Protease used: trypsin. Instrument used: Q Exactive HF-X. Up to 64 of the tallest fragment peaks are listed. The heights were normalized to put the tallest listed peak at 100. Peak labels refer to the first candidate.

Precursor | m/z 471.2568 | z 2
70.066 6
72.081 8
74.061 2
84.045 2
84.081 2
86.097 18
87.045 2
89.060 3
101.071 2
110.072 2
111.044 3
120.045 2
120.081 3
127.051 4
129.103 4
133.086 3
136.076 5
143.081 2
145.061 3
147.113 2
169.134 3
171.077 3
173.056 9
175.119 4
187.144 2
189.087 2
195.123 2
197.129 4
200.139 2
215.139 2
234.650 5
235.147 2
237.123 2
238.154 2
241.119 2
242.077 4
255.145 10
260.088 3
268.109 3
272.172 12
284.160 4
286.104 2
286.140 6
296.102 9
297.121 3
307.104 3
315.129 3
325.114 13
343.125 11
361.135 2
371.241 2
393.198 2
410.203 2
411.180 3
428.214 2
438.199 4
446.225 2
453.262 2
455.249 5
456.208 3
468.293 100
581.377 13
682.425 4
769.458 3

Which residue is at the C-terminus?
Arginine [R].

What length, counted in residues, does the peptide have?
Length: 9 residues.

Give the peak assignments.
y1 175.119
y2 272.172
y3 371.241
y4 468.293
y4++ 234.650
y5 581.377
y6 682.425
y7 769.458
b2 173.056
b3 260.088
b4 361.135
y2-NH3 255.145
b3-H2O 242.077
b4-H2O 343.125
b5-H2O 456.208
a2 145.061
int(PV-CO) 169.134
int(ST-H2O) 171.077
int(TL-CO) 187.144
int(ST) 189.087
int(PV) 197.129
int(TL) 215.139
Imm-P 70.066
Imm-V 72.081
Imm-T 74.061
Imm-L/I 86.097

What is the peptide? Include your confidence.
- GN(deam)STLPVPR - 98%

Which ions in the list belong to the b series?
b2, b3 and b4.

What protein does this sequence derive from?
Lysosomal cobalamin transport escort protein LMBD1 (Lmbrd1, A0A061IPK3), residues 453 to 461 (shared; other genes: 2).

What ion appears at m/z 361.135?
m/z 361.135: b4, the first 4 residues (GNST), charge 1+.

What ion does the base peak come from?
m/z 468.293: y4, the last 4 residues (PVPR), charge 1+.